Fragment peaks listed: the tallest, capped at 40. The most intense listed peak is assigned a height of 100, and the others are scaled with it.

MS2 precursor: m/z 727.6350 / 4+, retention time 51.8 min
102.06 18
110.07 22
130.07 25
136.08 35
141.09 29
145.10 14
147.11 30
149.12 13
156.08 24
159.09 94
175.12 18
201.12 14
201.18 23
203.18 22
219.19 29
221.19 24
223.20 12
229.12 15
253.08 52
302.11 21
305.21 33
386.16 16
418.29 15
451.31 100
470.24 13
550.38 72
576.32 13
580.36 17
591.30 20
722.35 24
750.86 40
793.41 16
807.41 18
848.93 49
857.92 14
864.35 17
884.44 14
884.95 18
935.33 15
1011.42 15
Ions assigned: y1+ = 451.31; Imm-W = 159.09; y2+ = 550.38; b13-H2O++ = 848.93; b11++ = 750.86; b10++ = 722.35; Imm-H = 110.07; b8++ = 591.30; b14-H2O++ M+1 = 884.95; b12++ = 807.41; Imm-E = 102.06; b14-H2O++ = 884.44; TV internal = 201.12; b13++ = 857.92; b3+ = 576.32; b6++ = 470.24
Peptide call: (+304.21)-AAEPEHLEFDGLTAWGETVVK(+304.21) (0.90)
Mods: an iTRAQ 8-plex tag on the N-terminus and an iTRAQ 8-plex tag on K21
Elemental formula: C118[13C]14H203N31[15N]2O40
Calculated mass: 2906.5275 Da
Error: -5.7 ppm
Explained intensity: 51%
Backbone bonds with an ion: 9 of 20
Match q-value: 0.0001
Neutral mass: 2906.511 Da
Specificity: one end was not made by the enzyme
Order not fixed by the main ion series: A1-E3, P4-H6, L7-E8, F9-D10, A14-V19

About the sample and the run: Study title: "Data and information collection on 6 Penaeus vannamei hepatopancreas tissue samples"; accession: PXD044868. In terms of species, the sample is from Penaeus vannamei. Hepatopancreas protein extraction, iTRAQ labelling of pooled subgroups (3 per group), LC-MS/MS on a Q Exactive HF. Proteolytic enzyme: trypsin. Mass spectrometer used: Q Exactive HF.